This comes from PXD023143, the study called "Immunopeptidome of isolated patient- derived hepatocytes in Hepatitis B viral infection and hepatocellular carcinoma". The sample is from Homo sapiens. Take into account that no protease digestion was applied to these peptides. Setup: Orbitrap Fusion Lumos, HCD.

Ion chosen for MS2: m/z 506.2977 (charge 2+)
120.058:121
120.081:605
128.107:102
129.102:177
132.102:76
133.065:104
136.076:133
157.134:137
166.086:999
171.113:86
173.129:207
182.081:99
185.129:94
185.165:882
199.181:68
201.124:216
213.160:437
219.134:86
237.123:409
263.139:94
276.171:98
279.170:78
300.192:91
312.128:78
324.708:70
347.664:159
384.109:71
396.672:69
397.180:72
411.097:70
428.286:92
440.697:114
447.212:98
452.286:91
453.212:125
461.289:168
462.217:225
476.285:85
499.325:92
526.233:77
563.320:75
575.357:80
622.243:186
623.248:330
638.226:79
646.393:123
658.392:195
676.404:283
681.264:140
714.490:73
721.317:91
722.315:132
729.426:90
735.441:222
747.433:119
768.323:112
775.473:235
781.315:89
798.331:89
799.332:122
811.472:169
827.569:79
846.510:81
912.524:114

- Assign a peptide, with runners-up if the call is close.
  VTFKSIVAF, 99%

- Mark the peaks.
  120.081 -> imm. F; 166.086 -> y1+; 173.129 -> a2+; 201.124 -> b2+; 237.123 -> y2+; 300.192 -> int. SIV; 428.286 -> int. KSIV; 476.285 -> b4+; 563.320 -> b5+; 646.393 -> y6-H2O+; 658.392 -> b6-H2O+; 676.404 -> b6+; 775.473 -> b7+; 811.472 -> y7+; 846.510 -> b8+; 912.524 -> y8+

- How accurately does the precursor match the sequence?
  Calculated m/z: 506.2973; error: +0.8 ppm.

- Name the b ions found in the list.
  b2, b4, b5, b6, b7 and b8.

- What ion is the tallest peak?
  m/z 166.086, ion y1+, the last residue (F), charge 1+.